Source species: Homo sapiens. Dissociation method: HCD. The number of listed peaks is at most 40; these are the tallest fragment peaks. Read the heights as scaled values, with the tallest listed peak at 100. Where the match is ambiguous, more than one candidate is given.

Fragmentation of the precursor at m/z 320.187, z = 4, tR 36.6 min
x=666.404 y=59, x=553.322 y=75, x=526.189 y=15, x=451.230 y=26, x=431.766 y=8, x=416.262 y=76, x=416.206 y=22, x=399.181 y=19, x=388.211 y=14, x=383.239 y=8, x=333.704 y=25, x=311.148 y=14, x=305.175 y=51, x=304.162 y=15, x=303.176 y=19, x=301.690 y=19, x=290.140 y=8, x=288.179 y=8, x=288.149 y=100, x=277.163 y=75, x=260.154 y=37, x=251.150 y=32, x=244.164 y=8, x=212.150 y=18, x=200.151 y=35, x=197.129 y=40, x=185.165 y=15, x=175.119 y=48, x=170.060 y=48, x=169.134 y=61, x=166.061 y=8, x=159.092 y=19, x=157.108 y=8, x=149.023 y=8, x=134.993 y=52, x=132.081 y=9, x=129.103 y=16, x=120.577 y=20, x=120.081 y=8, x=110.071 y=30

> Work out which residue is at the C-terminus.
Arginine (R).

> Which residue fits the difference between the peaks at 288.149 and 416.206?
Observed 128.057, residue mass 128.059, matched to glutamine (Q).

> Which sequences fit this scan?
1) RMQPVIHLQR	99%

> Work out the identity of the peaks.
b2 at 288.149, y3 at 416.262, y4^2 at 277.163, y4 at 553.322, int PV-CO at 169.134, y5 at 666.404, y1 at 175.119, int PV at 197.129, a2 at 260.154, int IH at 251.150, immonium H at 110.071, y5^2 at 333.704, b3 at 416.206, y2 at 303.176, b3-NH3 at 399.181, a3 at 388.211, y6^2 at 383.239, y1-H2O at 157.108, y7^2 at 431.766, y7^3 at 288.179